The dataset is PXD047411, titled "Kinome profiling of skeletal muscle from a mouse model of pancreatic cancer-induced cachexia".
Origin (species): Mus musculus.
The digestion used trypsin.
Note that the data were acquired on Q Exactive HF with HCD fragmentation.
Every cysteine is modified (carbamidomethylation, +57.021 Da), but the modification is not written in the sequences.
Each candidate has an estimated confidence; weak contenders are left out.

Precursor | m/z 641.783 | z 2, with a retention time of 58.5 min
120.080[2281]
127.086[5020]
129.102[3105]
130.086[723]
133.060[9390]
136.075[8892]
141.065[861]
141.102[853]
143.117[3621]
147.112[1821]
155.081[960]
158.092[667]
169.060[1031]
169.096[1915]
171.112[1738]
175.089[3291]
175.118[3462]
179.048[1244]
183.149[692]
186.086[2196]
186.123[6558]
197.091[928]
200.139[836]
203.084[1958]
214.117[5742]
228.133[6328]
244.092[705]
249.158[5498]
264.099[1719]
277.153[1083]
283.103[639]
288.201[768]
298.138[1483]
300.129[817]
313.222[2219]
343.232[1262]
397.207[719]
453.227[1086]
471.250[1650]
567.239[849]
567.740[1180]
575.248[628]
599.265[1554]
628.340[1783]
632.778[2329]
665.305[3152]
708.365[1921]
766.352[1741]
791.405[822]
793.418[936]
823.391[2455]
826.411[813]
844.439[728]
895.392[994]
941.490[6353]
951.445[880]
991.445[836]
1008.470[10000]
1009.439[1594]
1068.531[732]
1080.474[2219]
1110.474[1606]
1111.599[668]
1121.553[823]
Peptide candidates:
  AMANETPDFMR (confidence 90%)
Modifications: none
Elemental formula: C53H83N15O18S2
Calculated monoisotopic mass: 1281.5482 Da
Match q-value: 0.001
Observed mass: 1281.551 Da
Peptide ends: one end was not made by the enzyme
Explained peaks:
y1: 175.118
a2: 175.089
y5: 665.305
precursor-18^2: 632.778
immonium F: 120.080
y9: 1080.474
b2: 203.084
y6: 766.352
y8: 1009.439
y3: 453.227
y7: 895.392
y1-17: 158.092